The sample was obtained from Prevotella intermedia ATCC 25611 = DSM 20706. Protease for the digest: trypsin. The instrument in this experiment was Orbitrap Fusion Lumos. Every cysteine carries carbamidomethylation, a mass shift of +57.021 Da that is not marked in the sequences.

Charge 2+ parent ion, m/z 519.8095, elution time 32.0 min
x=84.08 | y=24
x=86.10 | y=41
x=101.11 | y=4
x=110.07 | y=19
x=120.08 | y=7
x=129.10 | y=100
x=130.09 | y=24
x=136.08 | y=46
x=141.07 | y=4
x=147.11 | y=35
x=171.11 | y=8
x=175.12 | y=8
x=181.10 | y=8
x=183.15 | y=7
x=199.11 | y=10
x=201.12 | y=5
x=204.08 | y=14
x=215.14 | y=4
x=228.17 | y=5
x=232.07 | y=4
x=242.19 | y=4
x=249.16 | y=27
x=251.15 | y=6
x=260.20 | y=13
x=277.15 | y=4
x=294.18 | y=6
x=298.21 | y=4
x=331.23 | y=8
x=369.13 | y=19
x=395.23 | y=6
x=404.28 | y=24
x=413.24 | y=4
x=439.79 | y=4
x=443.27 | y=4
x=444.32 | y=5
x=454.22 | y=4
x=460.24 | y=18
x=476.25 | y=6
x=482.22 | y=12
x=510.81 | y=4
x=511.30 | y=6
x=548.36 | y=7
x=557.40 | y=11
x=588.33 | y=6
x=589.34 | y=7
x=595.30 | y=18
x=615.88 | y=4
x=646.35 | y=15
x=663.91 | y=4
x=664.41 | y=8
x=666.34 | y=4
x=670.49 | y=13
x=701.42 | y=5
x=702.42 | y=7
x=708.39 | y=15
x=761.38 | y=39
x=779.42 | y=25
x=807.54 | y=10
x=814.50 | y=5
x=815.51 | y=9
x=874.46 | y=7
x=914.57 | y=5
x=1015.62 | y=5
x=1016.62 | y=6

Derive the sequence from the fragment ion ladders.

A neutral mass of 1037.604 Da follows from the precursor at m/z 519.8095 with charge 2+.

y-ion ladder, read starting at the C-terminus, from H2O plus a proton (19.018):
y1 147.11: +128.09 = K
y2 260.20: +113.09 = L/I
y3 331.23: +71.03 = A
y4 444.32: +113.09 = L/I
y5 557.40: +113.08 = L/I
y6 670.49: +113.09 = L/I
y7 807.54: +137.05 = H
From the last y ion up to MH+: 231.07 = perhaps A + C(+57.02) (order unknown)

From the N-terminus, the b series, with one proton (1.007) as its origin:
b2 232.07: +231.06 = perhaps A + C(+57.02) (order unknown)
b3 369.13: +137.06 = H
b4 482.22: +113.09 = L/I
b5 595.30: +113.08 = L/I
b6 708.39: +113.09 = L/I
b7 779.42: +71.03 = A
MH+ minus water minus the last b ion: 241.18 = perhaps K + L/I (order unknown)

Reading, N- to C-terminus: [231.06 Da]HLLLALK (unresolved stretches are given as masses). Leu and Ile weigh the same, so both are written L.

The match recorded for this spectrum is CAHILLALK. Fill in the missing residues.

231.06 Da is C[+57.0215]A, whose residues add up to 231.068.
Total: 1037.606 Da calculated, 1037.604 Da from the precursor.

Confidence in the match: 99%
Assigned peaks: 84.08 imm. K-17, 86.10 imm. L/I, 101.11 imm. K, 110.07 imm. H, 129.10 y1-18, 130.09 y1-17, 147.11 y1, 204.08 a2, 232.07 b2, 242.19 y2-18, 251.15 HI internal, 260.20 y2, 298.21 LLA internal, 331.23 y3, 369.13 b3, 404.28 y7^2, 439.79 y8^2, 444.32 y4, 454.22 a4, 482.22 b4, 510.81 prec-18^2, 511.30 prec-17^2, 557.40 y5, 595.30 b5, 670.49 y6, 708.39 b6, 779.42 b7, 807.54 y7
Probable second peptide in the scan: YLDGLTAER (2+), giving 175.12 y1, 277.15 b2, 476.25 y4, 646.35 y6, 761.38 y7, 874.46 y8